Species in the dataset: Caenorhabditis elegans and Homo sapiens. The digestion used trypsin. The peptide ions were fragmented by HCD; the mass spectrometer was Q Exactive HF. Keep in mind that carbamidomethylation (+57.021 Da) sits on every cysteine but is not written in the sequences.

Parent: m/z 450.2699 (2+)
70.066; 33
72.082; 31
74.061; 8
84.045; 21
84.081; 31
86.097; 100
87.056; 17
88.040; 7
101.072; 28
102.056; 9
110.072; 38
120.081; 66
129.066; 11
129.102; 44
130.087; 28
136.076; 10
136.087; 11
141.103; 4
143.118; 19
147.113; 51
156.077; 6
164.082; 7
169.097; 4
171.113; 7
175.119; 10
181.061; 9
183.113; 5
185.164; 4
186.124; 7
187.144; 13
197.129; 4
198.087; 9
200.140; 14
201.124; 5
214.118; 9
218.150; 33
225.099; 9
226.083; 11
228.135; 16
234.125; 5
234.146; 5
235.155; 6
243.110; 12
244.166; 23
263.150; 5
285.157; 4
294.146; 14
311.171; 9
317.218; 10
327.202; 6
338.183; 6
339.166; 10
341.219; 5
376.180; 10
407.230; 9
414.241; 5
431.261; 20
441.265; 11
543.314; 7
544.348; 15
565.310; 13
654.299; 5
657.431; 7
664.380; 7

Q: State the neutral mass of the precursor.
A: Multiplying (m/z − 1.00728) by 2 gives a neutral mass of 898.525 Da.

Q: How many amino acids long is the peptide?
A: 8 residues in total.

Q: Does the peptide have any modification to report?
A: No, nothing to report.

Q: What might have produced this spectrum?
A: QNLLNVAK, 0.99

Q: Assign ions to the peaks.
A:
ion	m/z
immonium L/I	86.097
y1	147.113
y1-H2O	129.102
y2	218.150
immonium V	72.082
immonium K-NH3	84.081
a1	101.072
y1-NH3	130.087
immonium Q-NH3	84.045
y4	431.261
VA-CO internal	143.118
immonium N	87.056
NL internal	228.135
y5	544.348
y2-H2O	200.140
b5-H2O	565.310
b2	243.110
b2-NH3	226.083
p-H2O++	441.265
y3	317.218
b3-NH3	339.166
NV internal	214.118
b2-H2O	225.099
b6-H2O	664.380
VA internal	171.113
y6	657.431
NV-CO internal	186.124
LNV internal	327.202
b3-H2O	338.183
NLL internal	341.219
y4-NH3	414.241
y2-NH3	201.124
NVA internal	285.157

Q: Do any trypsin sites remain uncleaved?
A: No, none.